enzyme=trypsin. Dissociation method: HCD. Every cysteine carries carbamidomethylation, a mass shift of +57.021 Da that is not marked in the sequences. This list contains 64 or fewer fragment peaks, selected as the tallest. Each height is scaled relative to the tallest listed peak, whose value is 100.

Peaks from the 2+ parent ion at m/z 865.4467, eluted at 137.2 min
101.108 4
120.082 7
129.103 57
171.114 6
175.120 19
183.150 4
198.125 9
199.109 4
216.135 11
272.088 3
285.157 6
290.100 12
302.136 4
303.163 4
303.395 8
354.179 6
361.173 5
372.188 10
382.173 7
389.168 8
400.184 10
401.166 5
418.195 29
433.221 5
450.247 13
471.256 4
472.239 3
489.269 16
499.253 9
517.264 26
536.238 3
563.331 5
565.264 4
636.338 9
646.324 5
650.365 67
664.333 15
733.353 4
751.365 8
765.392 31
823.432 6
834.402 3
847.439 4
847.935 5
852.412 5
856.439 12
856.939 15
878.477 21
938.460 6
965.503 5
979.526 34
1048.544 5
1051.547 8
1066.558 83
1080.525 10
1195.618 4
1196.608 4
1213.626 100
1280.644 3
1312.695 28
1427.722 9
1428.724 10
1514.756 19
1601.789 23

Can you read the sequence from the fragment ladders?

The precursor is at m/z 865.4467, its charge is 2+, and its neutral mass is 1728.879 Da.

y-ion series, C-terminus onward, starting at 19.018 (water plus a proton):
y1 175.120: +156.102 = R
y3 450.247: +275.127 = perhaps F + Q, or K + M(+15.99) (order unknown)
y4 563.331: +113.084 = L/I
y5 650.365: +87.034 = S
y6 765.392: +115.027 = D
y7 878.477: +113.085 = L/I
y8 979.526: +101.049 = T
y9 1066.558: +87.032 = S
y10 1213.626: +147.068 = F
y11 1312.695: +99.069 = V
y13 1514.756: +202.061 = perhaps A + M, or D + S (order unknown)
y14 1601.789: +87.033 = S
Step from the final y ion to the whole peptide (MH+): 128.10 = K

With a proton (1.007) as the starting point, the b ladder from the N-terminus reads:
b2 216.135: +215.128 = perhaps K + S (order unknown)
b4 418.195: +202.060 = perhaps A + M, or D + S (order unknown)
b5 517.264: +99.069 = V
b6 664.333: +147.069 = F
b7 751.365: +87.032 = S
b8 852.412: +101.047 = T
b9 965.503: +113.091 = L/I
b10 1080.525: +115.022 = D
b12 1280.644: +200.119 = perhaps L/I + S, or T + V (order unknown)
b13 1427.722: +147.078 = F
(MH+ - H2O) less the final b ion: 284.15 = perhaps Q + R (order unknown)

From b 1427.722, y 175.120 and the neutral mass: 128.05 = Q

Putting the steps together: KS<202.060>VFSTLDSLFQR. This is not a full sequence. Mass does not tell L from I, so L stands for either.

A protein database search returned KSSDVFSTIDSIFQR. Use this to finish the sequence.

Gap 202.060 -> SD (202.059)
The peptide's calculated mass is 1728.868 Da.

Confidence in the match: 99%
Fragment matches:
mz,ion
101.11,a(1)
120.08,immonium F
175.12,y(1)
198.13,b(2)-H2O
199.11,b(2)-NH3
216.14,b(2)
272.09,internal SSD-H2O
285.16,b(3)-H2O
290.10,internal SSD
302.14,internal SDV
389.17,internal SSDV
400.18,b(4)-H2O
401.17,b(4)-NH3
418.20,b(4)
433.22,y(3)-NH3
450.25,y(3)
489.27,a(5)
499.25,b(5)-H2O
517.26,b(5)
563.33,y(4)
636.34,a(6)
646.32,b(6)-H2O
650.37,y(5)
664.33,b(6)
733.35,b(7)-H2O
751.37,b(7)
765.39,y(6)
834.40,b(8)-H2O
852.41,b(8)
856.44,precursor-H2O++
856.94,precursor-NH3++
878.48,y(7)
965.50,b(9)
979.53,y(8)
1048.54,y(9)-H2O
1066.56,y(9)
1080.53,b(10)
1195.62,y(10)-H2O
1196.61,y(10)-NH3
1213.63,y(10)
1280.64,b(12)
1312.70,y(11)
1427.72,b(13)
1428.72,b(13) M+1
1514.76,y(13)
1601.79,y(14)